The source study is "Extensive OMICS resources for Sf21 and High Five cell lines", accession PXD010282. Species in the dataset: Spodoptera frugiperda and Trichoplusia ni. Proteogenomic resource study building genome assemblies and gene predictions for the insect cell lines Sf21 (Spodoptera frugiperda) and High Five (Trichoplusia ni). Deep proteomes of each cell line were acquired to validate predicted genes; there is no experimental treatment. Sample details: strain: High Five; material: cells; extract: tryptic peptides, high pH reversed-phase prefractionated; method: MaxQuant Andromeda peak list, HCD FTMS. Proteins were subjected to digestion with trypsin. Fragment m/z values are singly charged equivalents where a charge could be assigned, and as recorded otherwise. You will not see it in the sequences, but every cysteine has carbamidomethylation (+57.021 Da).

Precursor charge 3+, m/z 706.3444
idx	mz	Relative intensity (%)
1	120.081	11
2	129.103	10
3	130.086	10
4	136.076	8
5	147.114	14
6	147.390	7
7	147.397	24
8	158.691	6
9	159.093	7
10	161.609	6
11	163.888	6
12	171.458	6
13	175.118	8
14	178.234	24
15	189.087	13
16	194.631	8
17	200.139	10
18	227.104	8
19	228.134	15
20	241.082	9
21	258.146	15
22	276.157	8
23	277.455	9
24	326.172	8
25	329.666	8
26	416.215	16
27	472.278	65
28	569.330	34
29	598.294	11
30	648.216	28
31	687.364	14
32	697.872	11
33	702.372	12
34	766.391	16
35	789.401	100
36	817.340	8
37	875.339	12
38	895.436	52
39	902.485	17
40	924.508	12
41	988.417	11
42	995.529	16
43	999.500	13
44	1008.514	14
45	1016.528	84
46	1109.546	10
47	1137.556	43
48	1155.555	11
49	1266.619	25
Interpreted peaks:
y1	147.11
y4	472.28
y6	702.37
y7	789.40
y8	902.49
y9	1016.53
b2	189.09
b7	648.22
b9	875.34
b10	988.42
y1-H2O	129.10
y1-NH3	130.09
y9-NH3	999.50
int VQ-CO	200.14
int EP	227.10
int VQ	228.13
int PEV	326.17
int NLST	416.22
Sequences that fit:
1. STDGDGDVQLINLSTEPEVK, 95%
Molecular formula: C88H145N23O37
Residues the ladder does not order: S1-T2, D3-D7, V8-Q9, T15-E16, P17-V19